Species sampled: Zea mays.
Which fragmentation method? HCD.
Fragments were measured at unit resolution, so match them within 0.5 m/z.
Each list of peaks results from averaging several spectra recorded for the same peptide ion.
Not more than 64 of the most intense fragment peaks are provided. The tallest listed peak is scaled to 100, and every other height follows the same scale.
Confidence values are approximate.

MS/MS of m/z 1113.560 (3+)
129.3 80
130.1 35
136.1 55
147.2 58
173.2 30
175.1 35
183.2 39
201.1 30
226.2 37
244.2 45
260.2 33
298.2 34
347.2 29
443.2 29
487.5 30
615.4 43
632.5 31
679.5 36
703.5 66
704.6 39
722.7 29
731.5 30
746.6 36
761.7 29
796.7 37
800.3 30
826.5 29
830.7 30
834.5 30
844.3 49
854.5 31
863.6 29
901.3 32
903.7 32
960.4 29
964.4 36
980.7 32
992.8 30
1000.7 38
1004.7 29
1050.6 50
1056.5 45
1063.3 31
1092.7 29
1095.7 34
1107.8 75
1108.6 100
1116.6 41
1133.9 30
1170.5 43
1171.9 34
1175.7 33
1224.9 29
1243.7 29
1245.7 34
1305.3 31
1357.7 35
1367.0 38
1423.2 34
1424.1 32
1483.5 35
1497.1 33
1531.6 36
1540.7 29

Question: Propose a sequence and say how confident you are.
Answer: GRDAAFLGPDDNQYAILEEDRTGLNLFSLK
Est. probability: 0.99

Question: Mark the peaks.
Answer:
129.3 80 ?
130.1 35 ?
136.1 55 immonium Y
147.2 58 y1
173.2 30 ?
175.1 35 ?
183.2 39 ?
201.1 30 ?
226.2 37 ?
244.2 45 ?
260.2 33 y2
298.2 34 ?
347.2 29 y3
443.2 29 b9^2 or a5
487.5 30 ?
615.4 43 b12^2
632.5 31 y11^2
679.5 36 b13^2
703.5 66 ?
704.6 39 ?
722.7 29 ?
731.5 30 b7
746.6 36 ?
761.7 29 y13^2
796.7 37 b15^2
800.3 30 ?
826.5 29 ?
830.7 30 ?
834.5 30 y7
844.3 49 ?
854.5 31 ?
863.6 29 ?
901.3 32 ?
903.7 32 ?
960.4 29 ?
964.4 36 ?
980.7 32 y26^3
992.8 30 y9
1000.7 38 b10
1004.7 29 ?
1050.6 50 ?
1056.5 45 ?
1063.3 31 ?
1092.7 29 ?
1095.7 34 ?
1107.8 75 prec-H2O^3
1108.6 100 ?
1116.6 41 ?
1133.9 30 ?
1170.5 43 y20^2
1171.9 34 ?
1175.7 33 ?
1224.9 29 b22^2
1243.7 29 ?
1245.7 34 ?
1305.3 31 ?
1357.7 35 b13
1367.0 38 b25^2
1423.2 34 b26^2
1424.1 32 ?
1483.5 35 ?
1497.1 33 b27^2
1531.6 36 ?
1540.7 29 b28^2

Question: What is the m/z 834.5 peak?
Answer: m/z 834.5 is assigned as y7, that is, the last 7 residues (LNLFSLK), charge 1+.

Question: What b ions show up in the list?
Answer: b7, b10, b12, b13, b15, b22, b25, b26, b27 and b28.

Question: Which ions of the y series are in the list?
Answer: y1, y2, y3, y7, y9, y11, y13, y20 and y26.